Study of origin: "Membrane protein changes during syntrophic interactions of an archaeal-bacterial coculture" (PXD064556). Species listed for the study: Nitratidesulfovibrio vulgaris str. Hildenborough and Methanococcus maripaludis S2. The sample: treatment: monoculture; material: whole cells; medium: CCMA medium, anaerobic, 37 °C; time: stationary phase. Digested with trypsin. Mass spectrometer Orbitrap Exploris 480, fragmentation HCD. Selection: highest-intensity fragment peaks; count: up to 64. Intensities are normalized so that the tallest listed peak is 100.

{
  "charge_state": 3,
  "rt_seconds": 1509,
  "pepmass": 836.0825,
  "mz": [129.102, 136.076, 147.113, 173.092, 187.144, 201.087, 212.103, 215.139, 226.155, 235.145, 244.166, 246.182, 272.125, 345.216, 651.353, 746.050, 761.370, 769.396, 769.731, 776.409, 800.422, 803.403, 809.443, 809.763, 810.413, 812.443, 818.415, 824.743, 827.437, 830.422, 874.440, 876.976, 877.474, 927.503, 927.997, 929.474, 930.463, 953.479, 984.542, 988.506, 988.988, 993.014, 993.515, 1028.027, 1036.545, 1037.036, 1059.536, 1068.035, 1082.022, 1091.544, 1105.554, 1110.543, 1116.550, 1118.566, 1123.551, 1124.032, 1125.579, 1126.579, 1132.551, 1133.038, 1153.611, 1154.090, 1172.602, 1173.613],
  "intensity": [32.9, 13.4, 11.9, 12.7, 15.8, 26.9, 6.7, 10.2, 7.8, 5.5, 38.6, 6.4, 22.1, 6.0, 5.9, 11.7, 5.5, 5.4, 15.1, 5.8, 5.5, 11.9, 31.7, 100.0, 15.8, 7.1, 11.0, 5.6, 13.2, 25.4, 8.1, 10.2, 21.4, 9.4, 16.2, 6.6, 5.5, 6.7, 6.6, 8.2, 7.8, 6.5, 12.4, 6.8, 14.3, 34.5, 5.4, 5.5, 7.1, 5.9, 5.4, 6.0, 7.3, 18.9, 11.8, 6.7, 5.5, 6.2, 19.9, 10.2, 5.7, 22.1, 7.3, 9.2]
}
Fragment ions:
m/z 147.113: y1
m/z 244.166: y2
m/z 345.216: y3
m/z 876.976: y15++
m/z 927.503: y16++
m/z 993.014: y17++
m/z 1036.545: y18++
m/z 769.396: y20+++
m/z 201.087: b2
m/z 272.125: b3
m/z 129.102: y1-H2O
m/z 226.155: y2-H2O
m/z 827.437: y7-NH3
m/z 1028.027: y18-NH3++
m/z 173.092: a2
m/z 830.422: p-NH3+++
m/z 136.076: Imm-Y
m/z 877.474: y15++ 13C
m/z 927.997: y16++ 13C
m/z 993.515: y17++ 13C
Potential peptides:
1) AEAYSMTGKTDRTHLIEAWTPK - fairly high
Elemental formula: C110H172N30O35S | Theoretical neutral mass: 2505.2322 Da | Cleavages seen: 9 of 21 | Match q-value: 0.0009 | Taxon: Methanococcus maripaludis